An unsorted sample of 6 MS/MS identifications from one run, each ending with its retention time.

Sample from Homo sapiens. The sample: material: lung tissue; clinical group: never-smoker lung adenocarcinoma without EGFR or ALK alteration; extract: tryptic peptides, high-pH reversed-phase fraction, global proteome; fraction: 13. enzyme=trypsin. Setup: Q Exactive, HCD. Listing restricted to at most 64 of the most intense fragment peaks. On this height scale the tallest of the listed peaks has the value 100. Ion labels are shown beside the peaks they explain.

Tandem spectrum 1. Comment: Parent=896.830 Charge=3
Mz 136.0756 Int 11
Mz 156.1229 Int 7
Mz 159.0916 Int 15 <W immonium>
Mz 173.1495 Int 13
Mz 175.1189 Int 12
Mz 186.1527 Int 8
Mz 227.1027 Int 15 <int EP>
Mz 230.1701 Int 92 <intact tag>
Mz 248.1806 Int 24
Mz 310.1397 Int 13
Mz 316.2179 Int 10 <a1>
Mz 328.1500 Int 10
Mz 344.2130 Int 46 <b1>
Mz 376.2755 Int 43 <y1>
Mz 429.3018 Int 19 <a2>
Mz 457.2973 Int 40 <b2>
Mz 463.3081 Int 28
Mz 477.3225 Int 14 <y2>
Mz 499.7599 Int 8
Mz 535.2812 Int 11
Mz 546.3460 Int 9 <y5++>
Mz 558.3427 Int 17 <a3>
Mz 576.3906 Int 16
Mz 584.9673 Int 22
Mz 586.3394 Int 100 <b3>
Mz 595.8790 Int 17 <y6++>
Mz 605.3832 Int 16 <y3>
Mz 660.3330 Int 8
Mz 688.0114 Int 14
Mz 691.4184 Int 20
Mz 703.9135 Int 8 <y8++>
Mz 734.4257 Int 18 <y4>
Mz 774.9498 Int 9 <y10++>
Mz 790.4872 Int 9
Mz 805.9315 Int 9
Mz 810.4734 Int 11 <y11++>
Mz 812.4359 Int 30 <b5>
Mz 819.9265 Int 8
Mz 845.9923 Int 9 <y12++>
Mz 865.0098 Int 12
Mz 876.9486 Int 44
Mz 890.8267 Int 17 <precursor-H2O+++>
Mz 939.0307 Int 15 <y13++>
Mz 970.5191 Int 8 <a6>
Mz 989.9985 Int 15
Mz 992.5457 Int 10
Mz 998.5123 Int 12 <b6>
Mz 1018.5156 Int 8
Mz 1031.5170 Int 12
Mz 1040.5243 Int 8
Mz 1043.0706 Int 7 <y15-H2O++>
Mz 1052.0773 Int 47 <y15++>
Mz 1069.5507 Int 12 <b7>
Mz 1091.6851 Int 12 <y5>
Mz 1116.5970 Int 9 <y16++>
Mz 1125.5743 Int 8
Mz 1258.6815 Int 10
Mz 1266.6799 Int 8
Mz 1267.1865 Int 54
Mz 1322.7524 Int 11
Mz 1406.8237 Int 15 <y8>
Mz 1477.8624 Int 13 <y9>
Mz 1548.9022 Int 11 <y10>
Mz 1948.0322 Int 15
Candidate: [TMT6plex]-NLEPEWAAAASEVK[TMT6plex]EQTK[TMT6plex] 99%
Recorded at 156.2 min

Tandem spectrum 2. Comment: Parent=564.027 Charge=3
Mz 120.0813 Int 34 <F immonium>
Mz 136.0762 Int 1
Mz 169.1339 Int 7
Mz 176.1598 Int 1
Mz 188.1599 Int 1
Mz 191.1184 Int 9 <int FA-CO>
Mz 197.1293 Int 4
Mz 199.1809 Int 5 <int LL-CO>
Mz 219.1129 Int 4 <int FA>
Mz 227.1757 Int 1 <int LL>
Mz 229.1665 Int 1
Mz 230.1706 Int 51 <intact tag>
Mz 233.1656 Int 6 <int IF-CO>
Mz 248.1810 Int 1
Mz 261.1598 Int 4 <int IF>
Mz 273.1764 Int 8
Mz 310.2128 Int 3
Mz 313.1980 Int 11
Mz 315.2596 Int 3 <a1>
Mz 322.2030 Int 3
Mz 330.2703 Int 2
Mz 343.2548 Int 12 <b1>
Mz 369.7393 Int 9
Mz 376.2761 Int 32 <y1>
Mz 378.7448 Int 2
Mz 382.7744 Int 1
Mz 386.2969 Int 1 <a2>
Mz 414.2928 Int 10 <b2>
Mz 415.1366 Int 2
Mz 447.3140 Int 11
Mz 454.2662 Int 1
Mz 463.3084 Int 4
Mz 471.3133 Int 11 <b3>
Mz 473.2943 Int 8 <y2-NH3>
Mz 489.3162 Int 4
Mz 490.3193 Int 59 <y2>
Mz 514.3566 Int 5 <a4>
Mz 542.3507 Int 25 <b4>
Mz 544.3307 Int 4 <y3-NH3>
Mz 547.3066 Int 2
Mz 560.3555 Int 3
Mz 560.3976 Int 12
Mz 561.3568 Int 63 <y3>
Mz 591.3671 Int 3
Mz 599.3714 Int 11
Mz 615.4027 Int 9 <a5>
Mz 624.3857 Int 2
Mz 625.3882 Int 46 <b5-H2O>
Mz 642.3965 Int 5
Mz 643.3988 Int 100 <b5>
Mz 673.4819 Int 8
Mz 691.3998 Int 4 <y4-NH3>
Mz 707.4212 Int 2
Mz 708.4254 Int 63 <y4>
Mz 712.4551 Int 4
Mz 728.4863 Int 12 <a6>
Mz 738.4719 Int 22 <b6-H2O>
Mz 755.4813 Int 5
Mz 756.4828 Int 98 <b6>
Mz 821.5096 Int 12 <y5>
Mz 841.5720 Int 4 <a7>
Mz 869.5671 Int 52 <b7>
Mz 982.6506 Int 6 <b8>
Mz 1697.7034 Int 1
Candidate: [TMT6plex]-LAGATLLIFANK[TMT6plex] 99%
Recorded at 173.6 min

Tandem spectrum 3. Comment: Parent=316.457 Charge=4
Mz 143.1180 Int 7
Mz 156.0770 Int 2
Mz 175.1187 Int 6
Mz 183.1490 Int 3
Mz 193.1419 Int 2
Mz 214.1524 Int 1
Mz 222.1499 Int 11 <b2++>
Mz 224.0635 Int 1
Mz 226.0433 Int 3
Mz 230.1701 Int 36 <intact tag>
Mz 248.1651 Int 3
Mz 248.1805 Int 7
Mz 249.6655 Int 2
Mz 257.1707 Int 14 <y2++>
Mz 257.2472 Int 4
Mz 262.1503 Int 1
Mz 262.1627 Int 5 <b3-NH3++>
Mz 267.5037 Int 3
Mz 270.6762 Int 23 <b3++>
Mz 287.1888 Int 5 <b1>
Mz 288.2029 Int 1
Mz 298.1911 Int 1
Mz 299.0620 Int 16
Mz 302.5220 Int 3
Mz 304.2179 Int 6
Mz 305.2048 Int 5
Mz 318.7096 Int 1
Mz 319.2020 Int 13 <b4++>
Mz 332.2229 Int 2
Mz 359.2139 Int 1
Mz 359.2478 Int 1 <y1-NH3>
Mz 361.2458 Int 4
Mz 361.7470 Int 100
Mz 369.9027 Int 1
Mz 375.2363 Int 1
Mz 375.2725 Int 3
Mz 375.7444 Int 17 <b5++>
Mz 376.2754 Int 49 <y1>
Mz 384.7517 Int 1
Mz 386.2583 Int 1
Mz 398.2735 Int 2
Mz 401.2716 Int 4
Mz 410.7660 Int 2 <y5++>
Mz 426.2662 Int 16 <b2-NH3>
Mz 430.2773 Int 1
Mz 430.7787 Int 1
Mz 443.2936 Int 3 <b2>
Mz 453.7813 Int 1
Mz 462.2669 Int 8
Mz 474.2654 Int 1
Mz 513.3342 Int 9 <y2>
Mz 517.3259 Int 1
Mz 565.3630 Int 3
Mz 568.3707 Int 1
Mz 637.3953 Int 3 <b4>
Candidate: [TMT6plex]-GRPPLHK[TMT6plex] 99%
Recorded at 77.4 min

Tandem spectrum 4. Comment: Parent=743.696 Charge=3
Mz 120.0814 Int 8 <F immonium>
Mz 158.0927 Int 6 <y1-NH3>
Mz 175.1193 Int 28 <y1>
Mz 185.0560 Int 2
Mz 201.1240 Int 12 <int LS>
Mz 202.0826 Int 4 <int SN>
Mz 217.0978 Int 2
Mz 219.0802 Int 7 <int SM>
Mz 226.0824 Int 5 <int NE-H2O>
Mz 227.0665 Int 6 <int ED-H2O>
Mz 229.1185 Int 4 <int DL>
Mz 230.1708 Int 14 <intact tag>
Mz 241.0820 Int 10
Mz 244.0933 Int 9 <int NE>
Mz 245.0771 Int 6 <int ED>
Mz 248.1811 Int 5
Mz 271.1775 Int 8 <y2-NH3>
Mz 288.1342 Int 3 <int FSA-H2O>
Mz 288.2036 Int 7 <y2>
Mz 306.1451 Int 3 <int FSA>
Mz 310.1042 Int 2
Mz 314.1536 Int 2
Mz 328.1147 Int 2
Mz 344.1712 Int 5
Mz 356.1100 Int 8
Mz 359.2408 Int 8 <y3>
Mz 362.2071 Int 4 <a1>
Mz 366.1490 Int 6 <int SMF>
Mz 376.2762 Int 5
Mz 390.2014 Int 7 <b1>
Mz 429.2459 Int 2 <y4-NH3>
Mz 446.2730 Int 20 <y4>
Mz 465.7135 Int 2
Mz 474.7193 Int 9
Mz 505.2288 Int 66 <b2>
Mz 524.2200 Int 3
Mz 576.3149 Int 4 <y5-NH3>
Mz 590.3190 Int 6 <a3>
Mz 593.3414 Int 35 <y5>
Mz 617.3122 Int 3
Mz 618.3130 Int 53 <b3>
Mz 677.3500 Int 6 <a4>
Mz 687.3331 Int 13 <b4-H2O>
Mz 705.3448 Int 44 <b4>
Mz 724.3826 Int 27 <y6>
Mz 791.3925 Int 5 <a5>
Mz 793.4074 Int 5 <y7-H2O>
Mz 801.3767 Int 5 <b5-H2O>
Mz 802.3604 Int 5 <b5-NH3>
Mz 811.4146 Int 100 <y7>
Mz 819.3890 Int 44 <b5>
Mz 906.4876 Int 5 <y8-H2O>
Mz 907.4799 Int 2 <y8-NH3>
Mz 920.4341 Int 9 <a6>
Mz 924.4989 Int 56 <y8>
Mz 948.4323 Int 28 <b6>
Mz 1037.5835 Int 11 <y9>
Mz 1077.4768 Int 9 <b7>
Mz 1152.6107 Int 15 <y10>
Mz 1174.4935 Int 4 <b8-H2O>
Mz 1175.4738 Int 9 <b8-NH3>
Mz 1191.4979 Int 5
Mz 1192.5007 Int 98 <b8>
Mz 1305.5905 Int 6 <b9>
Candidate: [TMT6plex]-C[Carbamidomethyl]DLSNEEDILSMFSAIR 99%
Recorded at 179.9 min

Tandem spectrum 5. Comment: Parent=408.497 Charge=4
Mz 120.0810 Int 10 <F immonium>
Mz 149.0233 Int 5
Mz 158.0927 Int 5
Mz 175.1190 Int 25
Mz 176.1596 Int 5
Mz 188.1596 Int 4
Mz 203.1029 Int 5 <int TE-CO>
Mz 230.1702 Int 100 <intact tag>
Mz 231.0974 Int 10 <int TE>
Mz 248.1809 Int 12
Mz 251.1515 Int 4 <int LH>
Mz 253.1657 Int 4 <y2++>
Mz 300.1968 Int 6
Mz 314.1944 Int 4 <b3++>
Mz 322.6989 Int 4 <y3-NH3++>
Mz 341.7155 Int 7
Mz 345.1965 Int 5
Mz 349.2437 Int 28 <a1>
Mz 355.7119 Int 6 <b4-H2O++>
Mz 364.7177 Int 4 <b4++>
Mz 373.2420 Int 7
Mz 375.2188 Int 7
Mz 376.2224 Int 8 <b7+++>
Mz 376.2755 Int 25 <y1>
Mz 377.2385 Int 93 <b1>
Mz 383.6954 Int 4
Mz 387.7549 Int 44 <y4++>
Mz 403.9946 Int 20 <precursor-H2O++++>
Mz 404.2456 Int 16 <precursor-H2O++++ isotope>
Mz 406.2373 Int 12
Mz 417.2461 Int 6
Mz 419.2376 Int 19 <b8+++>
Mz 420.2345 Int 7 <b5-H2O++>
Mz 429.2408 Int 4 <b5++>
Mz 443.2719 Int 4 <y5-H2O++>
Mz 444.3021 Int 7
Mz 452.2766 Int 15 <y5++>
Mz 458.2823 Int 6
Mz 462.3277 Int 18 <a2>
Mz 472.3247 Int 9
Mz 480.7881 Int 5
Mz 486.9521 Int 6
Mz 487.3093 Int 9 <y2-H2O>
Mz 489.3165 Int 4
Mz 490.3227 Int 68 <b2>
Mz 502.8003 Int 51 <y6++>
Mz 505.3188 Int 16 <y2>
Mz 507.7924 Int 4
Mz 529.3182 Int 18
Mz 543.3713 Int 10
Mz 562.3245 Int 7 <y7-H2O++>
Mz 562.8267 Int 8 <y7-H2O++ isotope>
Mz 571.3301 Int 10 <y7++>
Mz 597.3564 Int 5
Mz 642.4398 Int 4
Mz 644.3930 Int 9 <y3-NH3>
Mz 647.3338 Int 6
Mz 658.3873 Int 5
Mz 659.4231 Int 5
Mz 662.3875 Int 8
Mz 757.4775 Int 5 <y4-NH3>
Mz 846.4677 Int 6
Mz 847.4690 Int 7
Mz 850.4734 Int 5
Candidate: [TMT6plex]-FLHTEIREK[TMT6plex] 99%
Recorded at 108.1 min

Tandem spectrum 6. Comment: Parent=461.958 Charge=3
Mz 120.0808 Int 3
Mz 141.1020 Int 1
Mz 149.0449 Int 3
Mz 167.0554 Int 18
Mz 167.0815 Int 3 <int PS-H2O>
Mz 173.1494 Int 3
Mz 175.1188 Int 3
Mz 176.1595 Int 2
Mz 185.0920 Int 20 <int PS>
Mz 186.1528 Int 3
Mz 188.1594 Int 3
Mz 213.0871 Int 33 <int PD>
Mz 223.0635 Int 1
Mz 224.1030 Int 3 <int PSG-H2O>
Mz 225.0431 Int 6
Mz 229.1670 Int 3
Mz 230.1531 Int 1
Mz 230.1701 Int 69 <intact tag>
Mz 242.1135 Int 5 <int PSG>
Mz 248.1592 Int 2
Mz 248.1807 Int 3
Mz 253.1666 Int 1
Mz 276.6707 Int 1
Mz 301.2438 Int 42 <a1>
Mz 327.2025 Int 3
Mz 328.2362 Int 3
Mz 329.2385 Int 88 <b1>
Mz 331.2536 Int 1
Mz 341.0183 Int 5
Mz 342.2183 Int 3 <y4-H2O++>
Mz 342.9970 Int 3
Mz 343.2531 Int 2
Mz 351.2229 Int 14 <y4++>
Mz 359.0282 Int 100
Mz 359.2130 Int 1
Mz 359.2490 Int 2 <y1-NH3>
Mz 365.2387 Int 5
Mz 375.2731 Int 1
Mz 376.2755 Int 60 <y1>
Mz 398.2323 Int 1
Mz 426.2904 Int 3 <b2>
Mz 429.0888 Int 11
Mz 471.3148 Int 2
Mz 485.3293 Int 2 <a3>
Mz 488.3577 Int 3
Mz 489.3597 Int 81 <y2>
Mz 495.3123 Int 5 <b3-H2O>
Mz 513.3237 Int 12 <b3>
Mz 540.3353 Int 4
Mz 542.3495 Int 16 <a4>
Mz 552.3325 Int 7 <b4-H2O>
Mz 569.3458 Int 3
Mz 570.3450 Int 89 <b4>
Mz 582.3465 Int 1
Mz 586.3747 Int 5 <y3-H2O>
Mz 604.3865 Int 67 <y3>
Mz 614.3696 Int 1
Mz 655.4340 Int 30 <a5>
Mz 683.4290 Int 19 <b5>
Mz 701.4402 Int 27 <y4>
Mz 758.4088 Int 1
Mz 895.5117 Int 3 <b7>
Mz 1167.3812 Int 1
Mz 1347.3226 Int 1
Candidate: [TMT6plex]-VPSGLPDLK[TMT6plex] 99%
Recorded at 149.6 min